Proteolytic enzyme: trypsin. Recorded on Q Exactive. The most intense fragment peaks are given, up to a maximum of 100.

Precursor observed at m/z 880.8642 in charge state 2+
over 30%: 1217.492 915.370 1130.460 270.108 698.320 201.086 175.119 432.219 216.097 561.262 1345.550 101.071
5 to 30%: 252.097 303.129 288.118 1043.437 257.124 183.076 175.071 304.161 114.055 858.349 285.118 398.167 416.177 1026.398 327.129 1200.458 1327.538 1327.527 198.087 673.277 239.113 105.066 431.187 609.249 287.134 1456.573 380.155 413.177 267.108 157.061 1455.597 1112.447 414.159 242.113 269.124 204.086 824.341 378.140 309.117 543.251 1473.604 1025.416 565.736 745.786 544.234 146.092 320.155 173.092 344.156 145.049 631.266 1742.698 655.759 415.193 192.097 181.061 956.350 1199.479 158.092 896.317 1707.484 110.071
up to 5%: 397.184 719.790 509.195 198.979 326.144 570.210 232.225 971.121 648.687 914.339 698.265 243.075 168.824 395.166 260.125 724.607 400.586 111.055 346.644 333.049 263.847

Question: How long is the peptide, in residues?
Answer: Residues: 15.

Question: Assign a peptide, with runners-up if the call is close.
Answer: [+42.0106]-ASSQQSSQGC[+57.0215]HEQER (99%)

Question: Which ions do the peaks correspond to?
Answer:
175.119,y1+
304.161,y2+
432.219,y3+
561.262,y4+
698.320,y5+
858.349,y6+
915.370,y7+
1043.437,y8+
1130.460,y9+
565.736,y9++
1217.492,y10+
609.249,y10++
1345.550,y11+
673.277,y11++
1473.604,y12+
824.341,y14++
114.055,b1+
201.086,b2+
288.118,b3+
416.177,b4+
544.234,b5+
631.266,b6+
1200.458,b11+
158.092,y1-NH3+
287.134,y2-NH3+
415.193,y3-NH3+
543.251,y4-H2O+
1025.416,y8-H2O+
1026.398,y8-NH3+
1112.447,y9-H2O+
1199.479,y10-H2O+
1327.538,y11-H2O+
1455.597,y12-H2O+
1456.573,y12-NH3+
183.076,b2-H2O+
270.108,b3-H2O+
398.167,b4-H2O+
173.092,a2+
260.125,a3+
157.061,internal SS-H2O
175.071,internal SS
198.087,internal SQ-H2O
216.097,internal SQ
239.113,internal HE-CO
257.124,internal QQ
267.108,internal HE
285.118,internal SSQ-H2O
303.129,internal SSQ
326.144,internal SQQ-H2O
344.156,internal SQQ
395.166,internal HEQ
431.187,internal SSQQ
101.071,Imm-Q
110.071,Imm-H

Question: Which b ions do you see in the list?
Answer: b1, b2, b3, b4, b5, b6 and b11.